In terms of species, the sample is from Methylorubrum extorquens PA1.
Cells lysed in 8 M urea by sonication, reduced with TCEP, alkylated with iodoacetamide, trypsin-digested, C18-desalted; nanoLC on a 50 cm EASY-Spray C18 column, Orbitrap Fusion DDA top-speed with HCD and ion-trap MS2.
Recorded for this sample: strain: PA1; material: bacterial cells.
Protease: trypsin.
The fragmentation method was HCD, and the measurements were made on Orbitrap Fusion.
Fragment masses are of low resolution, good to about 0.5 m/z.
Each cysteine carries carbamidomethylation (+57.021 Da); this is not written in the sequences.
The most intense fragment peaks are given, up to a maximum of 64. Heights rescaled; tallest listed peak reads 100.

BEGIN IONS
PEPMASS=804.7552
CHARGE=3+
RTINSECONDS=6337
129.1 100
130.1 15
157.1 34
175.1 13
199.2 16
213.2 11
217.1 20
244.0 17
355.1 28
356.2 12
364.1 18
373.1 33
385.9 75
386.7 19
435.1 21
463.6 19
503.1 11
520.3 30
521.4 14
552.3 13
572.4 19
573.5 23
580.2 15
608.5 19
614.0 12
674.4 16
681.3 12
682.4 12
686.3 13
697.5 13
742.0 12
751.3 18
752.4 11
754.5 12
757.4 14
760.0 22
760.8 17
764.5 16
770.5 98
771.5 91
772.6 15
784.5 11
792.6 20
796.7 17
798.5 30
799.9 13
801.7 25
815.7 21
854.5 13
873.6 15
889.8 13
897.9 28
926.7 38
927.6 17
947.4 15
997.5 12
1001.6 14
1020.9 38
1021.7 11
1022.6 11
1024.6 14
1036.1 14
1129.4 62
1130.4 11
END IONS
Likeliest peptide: [Carbamyl]-ISEFVFQHLNDIGVPTHFIR
Confidence: 85%
Chemical formula: C112H166N30O30
Precursor error: +2.1 ppm
Cleavages seen: 8 of 19
From protein: Phosphoribosylaminoimidazole-succinocarboxamide synthase (purC, B7L1X6)
Residues: 63-82
Protein's organism: Methylorubrum extorquens
Observed mass: 2411.244 Da
Stretches of unproven order: S2-E3, V5-Q7, H8-I12, G13-V14, P15-T16, H17-I19
Assignments: 129.1 a1, 770.5 y6, 385.9 y10^3+ or y6^2+, 926.7 y8, 1020.9 y17^2+, 157.1 b1, 373.1 b3, 520.3 b4, 760.0 y13^2+, 572.4 y4, 927.6 y8 isotope, 947.4 y16^2+, 521.4 b4 isotope, 175.1 y1, 1022.6 y9-NH3